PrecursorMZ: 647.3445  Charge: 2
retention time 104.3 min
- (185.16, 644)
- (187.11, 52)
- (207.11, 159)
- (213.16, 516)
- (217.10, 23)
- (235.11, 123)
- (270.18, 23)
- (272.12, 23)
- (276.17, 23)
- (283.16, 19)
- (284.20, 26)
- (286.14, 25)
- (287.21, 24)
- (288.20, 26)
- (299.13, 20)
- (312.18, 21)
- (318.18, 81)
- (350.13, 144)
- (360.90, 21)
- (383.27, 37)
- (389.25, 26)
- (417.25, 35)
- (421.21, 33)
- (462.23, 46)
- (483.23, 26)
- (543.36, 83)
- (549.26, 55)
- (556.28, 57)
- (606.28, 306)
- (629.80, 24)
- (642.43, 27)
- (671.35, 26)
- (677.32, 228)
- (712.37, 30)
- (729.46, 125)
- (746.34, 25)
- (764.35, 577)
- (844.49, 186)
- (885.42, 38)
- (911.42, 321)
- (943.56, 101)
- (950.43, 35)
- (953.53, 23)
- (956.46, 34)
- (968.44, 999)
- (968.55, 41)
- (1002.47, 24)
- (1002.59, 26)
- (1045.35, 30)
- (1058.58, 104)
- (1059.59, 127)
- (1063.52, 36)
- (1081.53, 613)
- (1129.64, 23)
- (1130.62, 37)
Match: LVIGFSAGSTADR [99%]
Mods: none
Chemical formula: C56H92N16O19
Monoisotopic mass: 1292.6725 Da
Explained intensity: 70%
Cleavages seen: 8 of 12
Organism: Chlorobaculum tepidum
Peaks accounted for: y4 = 462.23 | y5 = 549.26 | y6 = 606.28 | y7 = 677.32 | y8 = 764.35 | y9 = 911.42 | y10 = 968.44 | y11 = 1081.53 | b2 = 213.16 | b4 = 383.27 | y8-H2O = 746.34 | y10-H2O = 950.43 | y11-H2O = 1063.52 | a2 = 185.16 | VIG internal = 270.18 | IGF internal = 318.18 | VIGF internal = 417.25
Probably mixed in: YADVDSVGVVIR (2+, m/z 646.85): b2 = 235.11 | y2 = 288.20 | b3 = 350.13 | y5 = 543.36 | y6 = 642.43 | y7 = 729.46 | y8 = 844.49 | y9 = 943.56 | y10 = 1058.58

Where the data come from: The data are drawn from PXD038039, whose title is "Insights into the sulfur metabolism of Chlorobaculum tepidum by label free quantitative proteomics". The biological material was derived from Chlorobaculum tepidum TLS. Experimental condition: material: whole cell lysate; time: 20 hours post incubation. Digestion enzyme: trypsin. The technique used to fragment the peptides was HCD.